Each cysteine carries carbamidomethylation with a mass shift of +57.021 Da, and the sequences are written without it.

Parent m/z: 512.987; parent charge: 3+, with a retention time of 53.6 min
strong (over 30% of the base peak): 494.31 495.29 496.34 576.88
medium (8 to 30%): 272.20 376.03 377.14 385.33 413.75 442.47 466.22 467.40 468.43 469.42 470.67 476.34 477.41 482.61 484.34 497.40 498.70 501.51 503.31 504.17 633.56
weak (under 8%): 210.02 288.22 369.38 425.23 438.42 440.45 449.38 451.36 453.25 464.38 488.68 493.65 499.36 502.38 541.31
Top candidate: IASGLVLVTQAVIPR (strong)
PTMs: none; Formula: C70H125N19O19; Calculated mass: 1535.9399 Da; Explained intensity: 25%; Bond coverage: 4 of 14; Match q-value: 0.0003; From protein: C3H1-type domain-containing protein (Tb10.389.0740, Q388W6); Position in protein: 113-127; Species: Trypanosoma brucei; Neutral mass: 1535.939 Da
What each peak is: b12^2+ (576.88) | y12^2+ or b13^2+ (633.56) | y3 (385.33) | y2 or b3 (272.20) | y4 (484.34) | y8^2+ (442.47) | b6 (541.31)

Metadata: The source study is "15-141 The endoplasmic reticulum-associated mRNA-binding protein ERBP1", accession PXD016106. The sample under study is from Trypanosoma brucei. Enzymatic digestion was performed using trypsin. How were the spectra acquired? On LTQ Orbitrap, using CID. MS2 resolution: low (0.5 m/z tolerance).